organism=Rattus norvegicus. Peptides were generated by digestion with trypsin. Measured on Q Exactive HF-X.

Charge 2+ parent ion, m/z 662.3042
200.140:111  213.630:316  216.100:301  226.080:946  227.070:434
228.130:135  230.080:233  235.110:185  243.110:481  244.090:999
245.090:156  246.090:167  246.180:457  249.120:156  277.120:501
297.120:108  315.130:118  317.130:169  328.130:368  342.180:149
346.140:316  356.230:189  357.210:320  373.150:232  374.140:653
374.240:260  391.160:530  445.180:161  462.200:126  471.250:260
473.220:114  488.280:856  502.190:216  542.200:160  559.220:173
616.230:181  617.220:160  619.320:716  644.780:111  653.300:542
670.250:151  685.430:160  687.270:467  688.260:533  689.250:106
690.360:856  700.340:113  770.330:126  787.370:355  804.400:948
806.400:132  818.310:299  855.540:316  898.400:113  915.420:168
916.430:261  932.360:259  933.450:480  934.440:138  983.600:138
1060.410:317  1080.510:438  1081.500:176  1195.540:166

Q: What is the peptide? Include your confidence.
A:
1) QDFENAMNQVK [confident]

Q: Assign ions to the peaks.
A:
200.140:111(n/a)  213.630:316(n/a)  216.100:301(a2)  226.080:946(b2-H2O)  227.070:434(n/a)
228.130:135(n/a)  230.080:233(n/a)  235.110:185(n/a)  243.110:481(internal NQ)  244.090:999(b2)
245.090:156(n/a)  246.090:167(internal MN)  246.180:457(y2)  249.120:156(n/a)  277.120:501(n/a)
297.120:108(internal ENA-H2O)  315.130:118(internal ENA)  317.130:169(n/a)  328.130:368(n/a)  342.180:149(n/a)
346.140:316(n/a)  356.230:189(y3-H2O)  357.210:320(y3-NH3)  373.150:232(b3-H2O)  374.140:653(n/a)
374.240:260(y3)  391.160:530(b3)  445.180:161(n/a)  462.200:126(internal FENA)  471.250:260(y4-NH3)
473.220:114(n/a)  488.280:856(y4)  502.190:216(b4-H2O)  542.200:160(n/a)  559.220:173(n/a)
616.230:181(b5-H2O)  617.220:160(b5-NH3)  619.320:716(y5)  644.780:111(n/a)  653.300:542(precursor-H2O^2+)
670.250:151(n/a)  685.430:160(n/a)  687.270:467(b6-H2O)  688.260:533(b6-NH3)  689.250:106(n/a)
690.360:856(y6)  700.340:113(n/a)  770.330:126(n/a)  787.370:355(y7-NH3)  804.400:948(y7)
806.400:132(n/a)  818.310:299(b7-H2O)  855.540:316(n/a)  898.400:113(n/a)  915.420:168(n/a)
916.430:261(n/a)  932.360:259(b8-H2O)  933.450:480(y8)  934.440:138(n/a)  983.600:138(n/a)
1060.410:317(b9-H2O)  1080.510:438(y9)  1081.500:176(n/a)  1195.540:166(y10)

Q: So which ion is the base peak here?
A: The ion at m/z 244.090 is b2, corresponding to the first 2 residues (QD), charge 1+.

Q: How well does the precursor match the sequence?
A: Theory gives m/z 662.3035; the error is then +1.0 ppm.

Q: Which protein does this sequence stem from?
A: Enoyl-CoA delta isomerase 2 (Eci2, Q5XIC0), residues 39 to 49.